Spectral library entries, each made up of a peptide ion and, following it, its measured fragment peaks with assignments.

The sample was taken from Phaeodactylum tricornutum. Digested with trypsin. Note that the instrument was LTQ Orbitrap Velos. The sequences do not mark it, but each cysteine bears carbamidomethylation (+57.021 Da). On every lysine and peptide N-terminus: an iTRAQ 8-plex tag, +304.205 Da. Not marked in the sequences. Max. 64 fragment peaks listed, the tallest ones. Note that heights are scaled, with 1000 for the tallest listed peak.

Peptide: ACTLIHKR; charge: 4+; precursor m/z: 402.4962
(153.1080 | 1000)
(429.2830 | 855) y4^2
(536.3490 | 764) y6^2
(485.8260 | 581) y5^2
(376.2470 | 522) b1
(372.7410 | 450) y3^2
(616.3650 | 429) y7^2
(133.0430 | 316) imm(C(cam))
(158.0810 | 313)
(651.8830 | 278)
(375.2410 | 271)
(163.0980 | 258)
(451.3150 | 208)
(162.0950 | 205)
(468.7640 | 205)
(157.0970 | 177)
(161.1110 | 163)
(175.1190 | 148) y1
(305.2090 | 146) intact tag
(381.5730 | 134)
(160.0880 | 132)
(561.8560 | 122)
(637.3240 | 119) b3
(159.1040 | 119)
(504.2820 | 117)
(375.4910 | 113)
(411.2460 | 104) y7^3
(445.2680 | 96)
(201.1840 | 86)
(413.2470 | 85)
(219.1940 | 80)
(141.0940 | 79)
(110.0710 | 76) imm(H)
(203.1840 | 76)
(607.8520 | 76) y7-17^2
(374.9050 | 74)
(404.7340 | 72)
(221.1940 | 67)
(559.3390 | 63)
(264.6560 | 58)
(598.3850 | 58)
(405.5710 | 56)
(156.1130 | 53)
(647.3280 | 53)
(619.3080 | 52) b3-18
(527.3440 | 51) y6-18^2
(152.6080 | 51)
(384.2440 | 50)
(145.1090 | 48)
(428.7810 | 47)
(147.1090 | 45)
(273.6620 | 44)
(286.5240 | 44) y4^3
(143.1010 | 43)
(248.8290 | 43) y3^3
(750.4080 | 42) b4
(535.8450 | 41)
(454.7640 | 41)
(485.3210 | 40)
(463.5990 | 40)
(744.4790 | 36) y3
(324.2210 | 35) y5^3
(357.9060 | 35) y6^3
(490.2860 | 34)
Match probability: 98%

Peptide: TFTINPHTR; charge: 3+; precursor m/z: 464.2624
(510.2790 | 1000) y4
(624.3210 | 658) y5
(158.0810 | 531)
(654.3730 | 519) b3
(553.3260 | 449) b2
(636.3620 | 400) b3-18
(406.2570 | 376) b1
(388.2470 | 268)
(635.2890 | 242)
(255.6430 | 236) y4^2
(175.1190 | 196) y1
(737.4060 | 194) y6
(413.2260 | 187) y3
(110.0710 | 151) imm(H)
(276.1670 | 125) y2
(161.1110 | 117)
(610.3410 | 117)
(700.3520 | 112)
(153.1080 | 107)
(235.1190 | 107) int(PH)
(838.4530 | 106) y7
(493.2510 | 106) y4-17
(525.3310 | 103) a2
(162.0950 | 100)
(535.3170 | 95) b2-18
(273.6430 | 95)
(552.3370 | 91)
(767.4590 | 86) b4
(447.2350 | 85)
(305.2100 | 83) intact tag
(396.1990 | 82) y3-17
(607.2940 | 81) y5-17
(187.1440 | 79)
(157.0970 | 78)
(207.1150 | 71) y3^2
(327.6900 | 71)
(451.3160 | 69)
(361.2290 | 68)
(160.0880 | 67)
(318.6850 | 66)
(626.3800 | 65) a3
(551.3350 | 64)
(219.1940 | 61)
(304.6870 | 60)
(295.6370 | 59)
(881.4980 | 58) b5
(583.3810 | 58)
(770.4870 | 51)
(141.0940 | 50)
(221.1290 | 48)
(441.2600 | 47)
(163.1090 | 47)
(491.2890 | 45)
(147.1090 | 42)
(312.6650 | 42) y5^2
(541.8340 | 41)
(749.4520 | 41) b4-18
(145.1090 | 40)
(606.3110 | 39) y5-18
(203.1840 | 39)
(201.1840 | 38)
(562.3290 | 38)
(304.1510 | 35) y5-17^2
(315.1090 | 35)
Match probability: 99%